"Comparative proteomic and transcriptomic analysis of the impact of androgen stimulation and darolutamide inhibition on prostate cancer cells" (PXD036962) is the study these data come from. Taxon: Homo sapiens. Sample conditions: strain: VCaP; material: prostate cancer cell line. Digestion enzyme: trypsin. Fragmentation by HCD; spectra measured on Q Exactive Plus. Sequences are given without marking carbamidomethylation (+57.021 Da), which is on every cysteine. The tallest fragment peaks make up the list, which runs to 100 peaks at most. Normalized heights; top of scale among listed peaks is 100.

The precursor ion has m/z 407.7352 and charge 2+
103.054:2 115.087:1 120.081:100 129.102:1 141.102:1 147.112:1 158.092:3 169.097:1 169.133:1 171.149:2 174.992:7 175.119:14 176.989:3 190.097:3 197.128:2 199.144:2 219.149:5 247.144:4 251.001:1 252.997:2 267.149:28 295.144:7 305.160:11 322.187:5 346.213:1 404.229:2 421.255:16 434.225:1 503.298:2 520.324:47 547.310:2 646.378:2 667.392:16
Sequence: APQPVFR
Chance of being right: 90%
Modifications: none
Elemental formula: C38H59N11O9
Calculated monoisotopic mass: 813.4497 Da
Bonds covered: 4 of 6
Source protein: Obscurin (OBSCN, Q5VST9)
Protein positions: 3887-3893
Taxon: Homo sapiens
Stretches of unproven order: A1-P2, Q3-P4
Fragment annotation:
y1 +R 175.119
y2 +F 322.187
y3 +V 421.255
b2 +AP 169.097
y1-NH3 158.092
y2-NH3 305.160
y3-NH3 404.229
a2 141.102
int(PV-CO) 169.133
int(PV) 197.128
int(VF-CO) 219.149
int(VF) 247.144
immonium F 120.081